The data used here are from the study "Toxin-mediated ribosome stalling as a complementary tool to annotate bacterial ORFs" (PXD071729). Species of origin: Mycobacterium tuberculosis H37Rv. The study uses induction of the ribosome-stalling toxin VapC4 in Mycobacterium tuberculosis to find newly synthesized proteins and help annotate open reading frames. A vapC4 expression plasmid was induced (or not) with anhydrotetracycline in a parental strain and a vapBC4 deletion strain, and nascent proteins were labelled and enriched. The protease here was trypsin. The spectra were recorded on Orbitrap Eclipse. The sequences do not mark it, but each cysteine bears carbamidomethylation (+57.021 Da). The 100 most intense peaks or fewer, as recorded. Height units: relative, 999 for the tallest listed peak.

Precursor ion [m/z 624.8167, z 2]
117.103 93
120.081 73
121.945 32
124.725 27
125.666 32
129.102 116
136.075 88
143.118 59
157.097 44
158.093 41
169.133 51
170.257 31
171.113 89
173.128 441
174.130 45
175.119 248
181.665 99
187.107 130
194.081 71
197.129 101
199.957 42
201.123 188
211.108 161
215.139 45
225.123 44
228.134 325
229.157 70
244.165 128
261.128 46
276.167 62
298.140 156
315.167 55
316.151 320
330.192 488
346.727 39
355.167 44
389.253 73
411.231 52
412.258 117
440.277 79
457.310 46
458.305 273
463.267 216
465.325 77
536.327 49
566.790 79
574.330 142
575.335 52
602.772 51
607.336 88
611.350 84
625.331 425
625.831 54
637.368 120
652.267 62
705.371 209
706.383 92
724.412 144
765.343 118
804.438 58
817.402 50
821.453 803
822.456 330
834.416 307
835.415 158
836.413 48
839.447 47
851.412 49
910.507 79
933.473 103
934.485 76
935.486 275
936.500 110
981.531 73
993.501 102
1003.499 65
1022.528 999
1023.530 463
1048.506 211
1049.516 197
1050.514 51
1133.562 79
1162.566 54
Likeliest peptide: SLDVEMTAVQR
Est. probability: 99%
Other candidates: none
Theoretical neutral mass: 1247.6180 Da; Matched intensity: 25%; Backbone bonds with an ion: 6 of 10; Protein: PPE family protein PPE41 (PPE41, Q79FE1); Protein positions: 33-43; Taxon: Mycobacterium tuberculosis; Stretches of unproven order: S1-L2, T7-Q10
Matched peaks: 158.09 is y1-NH3; 173.13 is a2; 174.13 is a2+i; 175.12 is y1; 201.12 is b2; 298.14 is b3-H2O; 316.15 is b3; 574.33 is y5; 575.34 is y5+i; 705.37 is y6; 834.42 is y7; 835.42 is y7+i; 836.41 is y7+2i; 933.47 is y8; 1048.51 is y9; 1049.52 is y9+i; 1050.51 is y9+2i
Probably co-isolated: VQSNPSTFLTR, charge 2, m/z 625.33; its peaks: 228.13 is b2; 276.17 is y2; 315.17 is b3; 389.25 is y3; 637.37 is y5; 821.45 is y7; 1022.53 is y9